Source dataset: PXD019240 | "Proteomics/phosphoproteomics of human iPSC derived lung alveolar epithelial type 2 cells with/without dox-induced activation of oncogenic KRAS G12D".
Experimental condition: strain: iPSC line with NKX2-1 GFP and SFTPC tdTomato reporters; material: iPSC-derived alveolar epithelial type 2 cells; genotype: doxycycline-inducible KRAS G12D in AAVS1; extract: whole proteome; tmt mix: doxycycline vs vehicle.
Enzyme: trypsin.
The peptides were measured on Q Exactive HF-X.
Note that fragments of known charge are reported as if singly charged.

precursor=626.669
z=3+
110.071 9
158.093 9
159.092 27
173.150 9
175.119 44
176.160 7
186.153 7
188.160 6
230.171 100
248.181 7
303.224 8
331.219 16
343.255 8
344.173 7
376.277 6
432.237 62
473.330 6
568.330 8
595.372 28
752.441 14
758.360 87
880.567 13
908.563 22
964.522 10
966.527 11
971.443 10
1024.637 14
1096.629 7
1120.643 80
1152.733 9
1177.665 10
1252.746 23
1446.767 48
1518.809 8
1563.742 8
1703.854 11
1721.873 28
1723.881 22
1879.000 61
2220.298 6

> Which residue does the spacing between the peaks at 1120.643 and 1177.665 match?
A difference of 57.022 is observed; it matches glycine (G), residue mass 57.021.

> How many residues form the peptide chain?
It has 13 residues.

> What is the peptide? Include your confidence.
(tmt)-TYGK(tmt)PDGPGDAWR
Estimated confidence: 99%

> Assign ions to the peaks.
y1-NH3 158.093, immonium W 159.092, y1 175.119, tag ion 230.171, a1 303.224, b1 331.219, y2-NH3 344.173, y3 432.237, y7 758.360, a4 880.567, b4 908.563, b6 1120.643, b7 1177.665, b10 1446.767

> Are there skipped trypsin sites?
Missed sites: 0.

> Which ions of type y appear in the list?
y1, y3 and y7.

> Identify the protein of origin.
Kinesin-like protein KIF1C (KIF1C, O43896), residues 785 to 797.

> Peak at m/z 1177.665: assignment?
For m/z 1177.665, the assignment is b7: the first 7 residues (TYGKPDG), charge 1+.